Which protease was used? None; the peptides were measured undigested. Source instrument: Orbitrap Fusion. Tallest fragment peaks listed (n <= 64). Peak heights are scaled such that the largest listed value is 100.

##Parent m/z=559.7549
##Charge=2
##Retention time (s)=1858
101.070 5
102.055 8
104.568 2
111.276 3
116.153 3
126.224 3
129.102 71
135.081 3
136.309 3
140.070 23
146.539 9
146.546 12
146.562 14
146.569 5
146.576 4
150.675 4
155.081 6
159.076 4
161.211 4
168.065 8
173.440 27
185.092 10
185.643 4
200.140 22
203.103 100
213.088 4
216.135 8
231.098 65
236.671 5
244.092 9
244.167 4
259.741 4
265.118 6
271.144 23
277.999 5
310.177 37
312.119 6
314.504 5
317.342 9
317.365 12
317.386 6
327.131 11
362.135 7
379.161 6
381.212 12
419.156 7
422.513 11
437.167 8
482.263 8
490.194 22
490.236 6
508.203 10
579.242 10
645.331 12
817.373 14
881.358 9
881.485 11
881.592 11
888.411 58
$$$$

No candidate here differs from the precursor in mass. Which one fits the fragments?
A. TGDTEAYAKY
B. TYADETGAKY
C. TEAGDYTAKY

Pick C, TEAGDYTAKY.

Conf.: 99%
Annotated peaks:
203.103,a2
231.098,b2
888.411,y8
310.177,y2
817.373,y7
645.331,y5
381.212,y3
244.092,AGD internal
102.055,imm E
482.263,y4
437.167,GDYT internal
213.088,b2-H2O